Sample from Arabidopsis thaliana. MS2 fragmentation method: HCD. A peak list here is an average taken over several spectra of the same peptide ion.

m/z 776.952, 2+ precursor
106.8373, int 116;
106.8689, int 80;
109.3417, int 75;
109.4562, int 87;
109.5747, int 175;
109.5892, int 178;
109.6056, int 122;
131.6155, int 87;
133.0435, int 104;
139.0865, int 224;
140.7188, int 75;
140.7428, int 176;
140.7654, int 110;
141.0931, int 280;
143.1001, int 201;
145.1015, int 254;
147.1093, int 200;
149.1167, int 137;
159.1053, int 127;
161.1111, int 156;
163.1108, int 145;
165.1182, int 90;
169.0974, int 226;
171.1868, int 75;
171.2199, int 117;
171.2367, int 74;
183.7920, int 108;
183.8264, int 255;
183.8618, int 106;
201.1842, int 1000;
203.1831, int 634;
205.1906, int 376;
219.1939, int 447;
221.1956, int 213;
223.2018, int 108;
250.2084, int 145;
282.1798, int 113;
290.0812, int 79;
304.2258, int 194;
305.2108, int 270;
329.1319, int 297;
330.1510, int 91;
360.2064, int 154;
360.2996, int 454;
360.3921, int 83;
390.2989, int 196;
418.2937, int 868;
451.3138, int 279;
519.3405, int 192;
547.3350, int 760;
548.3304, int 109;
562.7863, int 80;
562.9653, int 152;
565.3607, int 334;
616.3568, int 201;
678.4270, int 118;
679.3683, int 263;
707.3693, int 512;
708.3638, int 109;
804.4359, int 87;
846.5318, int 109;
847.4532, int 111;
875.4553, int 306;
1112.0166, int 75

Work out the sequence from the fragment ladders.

A precursor at m/z 776.952 with charge 2+ means a neutral mass of 1551.889 Da.

y ladder (C-terminus first), start = water + proton (19.018):
y1 451.3138: +432.2960 = K(+304.21)
y2 565.3607: +114.0469 = N
y3 678.4270: +113.0663 = L/I
y5 846.5318: +168.1048 = a gap, perhaps A + P
Final y -> MH+: 706.36 = a gap (residues unknown)

b ladder, read from the N-terminal end, beginning with a proton (1.007):
b1 418.2937: +417.2864 = L/I with the terminal +304.21
b2 547.3350: +129.0413 = E
b 707.3693: +160.0343 = a gap, perhaps C + G
b 804.4359: +97.0666 = P
b 875.4553: +71.0194 = A
Between the last b ion and the whole peptide (MH+ - H2O): 659.43 = a gap (residues unknown)

That gives (itraq8)-LE{160.0343}PALNK(itraq8); these steps do not settle the rest. Each L may be isoleucine.

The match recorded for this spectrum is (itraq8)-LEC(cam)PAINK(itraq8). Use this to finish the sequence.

160.0343: C(cam), 160.031 by calculation
Calculated mass 1551.890 Da; observed 1551.889 Da.

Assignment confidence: 0.99
Annotation: 418.2937 -> b1 | 547.3350 -> b2 | 707.3693 -> b3 | 565.3607 -> y2 | 875.4553 -> b5 | 329.1319 -> int. C(cam)PA | 451.3138 -> y1 | 305.2108 -> tag ion | 679.3683 -> a3 | 390.2989 -> a1 | 519.3405 -> a2 | 678.4270 -> y3 | 282.1798 -> int. PAI | 847.4532 -> a5 | 846.5318 -> y5 | 708.3638 -> b3 iso1 | 548.3304 -> y2-NH3 | 133.0435 -> C(cam) immonium | 804.4359 -> b4